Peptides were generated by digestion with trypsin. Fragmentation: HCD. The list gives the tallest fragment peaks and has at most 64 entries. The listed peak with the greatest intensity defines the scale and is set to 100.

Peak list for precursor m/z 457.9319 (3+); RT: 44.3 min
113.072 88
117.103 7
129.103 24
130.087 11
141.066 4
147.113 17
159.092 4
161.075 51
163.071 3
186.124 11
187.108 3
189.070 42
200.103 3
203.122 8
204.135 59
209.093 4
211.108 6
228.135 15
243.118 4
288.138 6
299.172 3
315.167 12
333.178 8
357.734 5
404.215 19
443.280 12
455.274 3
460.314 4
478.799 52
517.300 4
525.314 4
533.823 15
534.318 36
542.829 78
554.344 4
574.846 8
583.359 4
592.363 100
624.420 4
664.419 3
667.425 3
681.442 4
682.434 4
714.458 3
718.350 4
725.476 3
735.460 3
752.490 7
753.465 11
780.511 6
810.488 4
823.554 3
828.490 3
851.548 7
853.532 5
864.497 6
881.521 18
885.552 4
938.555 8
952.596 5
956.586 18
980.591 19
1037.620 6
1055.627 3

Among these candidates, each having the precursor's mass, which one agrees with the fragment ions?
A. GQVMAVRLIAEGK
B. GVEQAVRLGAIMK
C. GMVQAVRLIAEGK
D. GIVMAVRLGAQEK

The answer is C. Matched b and y ion counts: 9 for A, 1 for B, 13 for C and 2 for D.

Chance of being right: 0.99
Annotated peaks: 129.103 y(1)-18, 130.087 y(1)-17, 147.113 y(1), 161.075 a(2), 186.124 y(2)-18, 187.108 y(2)-17, 189.070 b(2), 200.103 internal QA, 204.135 y(2), 228.135 internal VQ, 288.138 b(3), 299.172 internal VQA, 315.167 y(3)-18, 333.178 y(3), 404.215 y(4), 443.280 y(8)^2, 455.274 internal QAVR, 478.799 y(9)^2, 517.300 y(5), 533.823 y(10)-18^2, 534.318 y(10)-17^2, 542.829 y(10)^2, 583.359 y(11)-18^2, 592.363 y(11)^2, 885.552 y(8), 956.586 y(9)